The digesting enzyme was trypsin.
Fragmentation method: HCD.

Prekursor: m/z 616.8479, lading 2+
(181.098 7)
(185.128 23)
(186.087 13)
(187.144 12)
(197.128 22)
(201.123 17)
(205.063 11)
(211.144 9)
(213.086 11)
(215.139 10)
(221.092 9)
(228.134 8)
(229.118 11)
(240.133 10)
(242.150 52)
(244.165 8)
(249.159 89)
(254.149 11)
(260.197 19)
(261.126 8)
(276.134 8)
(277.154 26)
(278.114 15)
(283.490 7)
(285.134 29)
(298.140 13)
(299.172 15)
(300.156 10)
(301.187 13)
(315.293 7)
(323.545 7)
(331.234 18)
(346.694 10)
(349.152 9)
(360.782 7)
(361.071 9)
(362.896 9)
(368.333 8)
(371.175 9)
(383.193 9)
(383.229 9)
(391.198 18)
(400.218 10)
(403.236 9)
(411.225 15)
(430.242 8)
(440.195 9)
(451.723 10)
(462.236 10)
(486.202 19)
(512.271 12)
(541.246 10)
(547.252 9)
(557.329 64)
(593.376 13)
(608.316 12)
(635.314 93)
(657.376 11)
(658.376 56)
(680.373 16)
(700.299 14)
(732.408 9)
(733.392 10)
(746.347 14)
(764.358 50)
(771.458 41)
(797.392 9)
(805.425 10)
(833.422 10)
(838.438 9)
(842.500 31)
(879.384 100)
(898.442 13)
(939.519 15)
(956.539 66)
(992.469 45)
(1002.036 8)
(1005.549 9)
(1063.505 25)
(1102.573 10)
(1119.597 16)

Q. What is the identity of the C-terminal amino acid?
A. The residue is lysine (K).

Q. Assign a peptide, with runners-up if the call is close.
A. IYNALTPEALK
Estimated confidence: secure

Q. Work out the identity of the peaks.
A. y2 +LK = 260.197, y3 +A = 331.234, y5 +PE = 557.329, y6 +T = 658.376, y7 +L = 771.458, y8 +A = 842.500, y9 +N = 956.539, y10 +Y = 1119.597, b2 +IY = 277.154, b3 +N = 391.198, b4 +A = 462.236, y9-NH3 = 939.519, y10-NH3 = 1102.573, a2 = 249.159, internal PEA = 298.140, internal NAL = 299.172, internal YNA = 349.152, internal ALTP = 383.229, internal NALT = 400.218, internal PEAL = 411.225
Likely also present: GLALDEPSFER, charge 2, m/z 617.31; its peaks: b3 = 242.150, y5 = 635.314, y6 = 764.358, y7 = 879.384, y8 = 992.469, y9 = 1063.505